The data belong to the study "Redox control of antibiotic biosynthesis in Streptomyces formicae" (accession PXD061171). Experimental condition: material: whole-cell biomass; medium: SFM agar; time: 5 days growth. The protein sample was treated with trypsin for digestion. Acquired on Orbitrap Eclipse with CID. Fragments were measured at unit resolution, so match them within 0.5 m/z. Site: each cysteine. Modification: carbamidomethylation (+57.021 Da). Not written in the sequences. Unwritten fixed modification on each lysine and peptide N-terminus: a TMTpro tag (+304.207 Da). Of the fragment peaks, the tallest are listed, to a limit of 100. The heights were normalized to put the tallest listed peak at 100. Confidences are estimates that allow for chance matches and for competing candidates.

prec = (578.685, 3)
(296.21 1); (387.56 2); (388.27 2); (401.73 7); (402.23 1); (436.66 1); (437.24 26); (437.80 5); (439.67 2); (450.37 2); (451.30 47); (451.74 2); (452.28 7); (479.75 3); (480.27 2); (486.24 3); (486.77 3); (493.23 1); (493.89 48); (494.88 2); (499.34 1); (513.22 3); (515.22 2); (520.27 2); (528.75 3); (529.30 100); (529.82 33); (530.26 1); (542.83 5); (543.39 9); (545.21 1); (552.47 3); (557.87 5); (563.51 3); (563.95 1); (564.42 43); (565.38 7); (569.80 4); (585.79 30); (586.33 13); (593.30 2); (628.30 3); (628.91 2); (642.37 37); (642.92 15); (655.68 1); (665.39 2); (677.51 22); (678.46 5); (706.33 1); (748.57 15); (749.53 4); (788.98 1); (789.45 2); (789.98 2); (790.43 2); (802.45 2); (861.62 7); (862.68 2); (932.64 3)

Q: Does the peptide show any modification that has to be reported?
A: None to report.

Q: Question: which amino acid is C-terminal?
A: It is lysine (K).

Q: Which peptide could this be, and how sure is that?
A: {"TGDSHALALLK": 0.99}

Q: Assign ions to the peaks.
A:
  401.73 b5^2
  437.24 b6^2
  451.30 y1
  493.89 b7^2
  529.30 b8^2
  564.42 y2
  565.38 y2 M+1
  585.79 b9^2
  642.37 b10^2
  677.51 y3
  678.46 y3 M+1
  748.57 y4
  749.53 y4 M+1
  802.45 b5
  861.62 y5
  862.68 y5 M+1
  932.64 y6

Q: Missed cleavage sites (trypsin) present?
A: No missed sites.

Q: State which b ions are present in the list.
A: b5, b6, b7, b8, b9 and b10.

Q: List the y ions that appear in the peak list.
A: y1, y2, y3, y4, y5 and y6.